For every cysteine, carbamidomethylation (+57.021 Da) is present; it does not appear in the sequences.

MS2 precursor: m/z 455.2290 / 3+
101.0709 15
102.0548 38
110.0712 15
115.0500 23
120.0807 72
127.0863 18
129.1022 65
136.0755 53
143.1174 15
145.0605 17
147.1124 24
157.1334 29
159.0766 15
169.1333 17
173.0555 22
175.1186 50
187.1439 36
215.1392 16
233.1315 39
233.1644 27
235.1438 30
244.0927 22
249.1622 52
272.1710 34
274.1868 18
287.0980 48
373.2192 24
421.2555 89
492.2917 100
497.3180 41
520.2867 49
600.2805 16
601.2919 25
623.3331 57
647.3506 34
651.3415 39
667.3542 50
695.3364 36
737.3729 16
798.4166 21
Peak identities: [(120.08, "imm(F)"), (175.12, "y1"), (233.13, "a2"), (249.16, "y4 2+"), (272.17, "y2"), (497.32, "y4")]
Possible sequences:
1. M(ox)LSAADFDPKPR (90%)
Calculated monoisotopic mass: 1362.6602 Da
Error: +3.6 ppm
Bonds covered: 3 of 11
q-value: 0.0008
Order not fixed by the main ion series: M1-D8, P9-K10
Probable co-eluting peptide: DGNMAFVR, 2+, precursor 455.21. Ions: b2 173.06, y2 274.19, b3 287.10, y3 421.26, y4 492.29, y5 623.33, y6 737.37

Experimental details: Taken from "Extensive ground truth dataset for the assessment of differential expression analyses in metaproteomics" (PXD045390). The protease here was trypsin. Fragment spectra were generated by HCD and measured on Orbitrap Exploris 480.